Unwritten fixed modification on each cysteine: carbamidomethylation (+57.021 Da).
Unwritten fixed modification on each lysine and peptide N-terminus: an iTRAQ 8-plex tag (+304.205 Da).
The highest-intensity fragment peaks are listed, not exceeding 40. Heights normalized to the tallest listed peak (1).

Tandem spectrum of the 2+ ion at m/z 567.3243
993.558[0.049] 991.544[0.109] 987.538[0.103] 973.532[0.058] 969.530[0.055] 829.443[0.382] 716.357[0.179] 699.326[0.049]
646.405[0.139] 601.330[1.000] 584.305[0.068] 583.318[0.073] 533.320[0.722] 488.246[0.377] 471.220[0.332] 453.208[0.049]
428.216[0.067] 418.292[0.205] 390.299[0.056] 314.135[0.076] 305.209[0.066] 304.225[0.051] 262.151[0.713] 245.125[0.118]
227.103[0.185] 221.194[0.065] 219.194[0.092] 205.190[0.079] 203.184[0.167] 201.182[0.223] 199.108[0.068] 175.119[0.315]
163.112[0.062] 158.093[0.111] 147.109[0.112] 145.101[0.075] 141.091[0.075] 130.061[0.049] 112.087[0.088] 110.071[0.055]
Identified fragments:
175.119,y1
262.151,y2
488.246,y4
601.330,y5
716.357,y6
418.292,b1
533.320,b2
646.405,b3
158.093,y1-NH3
245.125,y2-NH3
471.220,y4-NH3
583.318,y5-H2O
584.305,y5-NH3
699.326,y6-NH3
390.299,a1
199.108,int(PE-CO)
227.103,int(PE)
314.135,int(PES)
112.087,immonium R-NH3
Match: LDIPESR
Confidence: 99%
Chemical formula: C42[13C]7H84N13[15N]O16
Error: -4.8 ppm
Matched intensity: 70%
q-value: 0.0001
Observed mass: 1132.634 Da

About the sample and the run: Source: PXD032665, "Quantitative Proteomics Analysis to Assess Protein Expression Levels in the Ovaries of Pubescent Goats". Organism of origin: Capra hircus. Sample conditions: strain: Anhui white goat; material: ovary; itraq mix: prepubertal and pubertal ovaries. Proteins were subjected to digestion with trypsin. The peptides were measured on Q Exactive HF.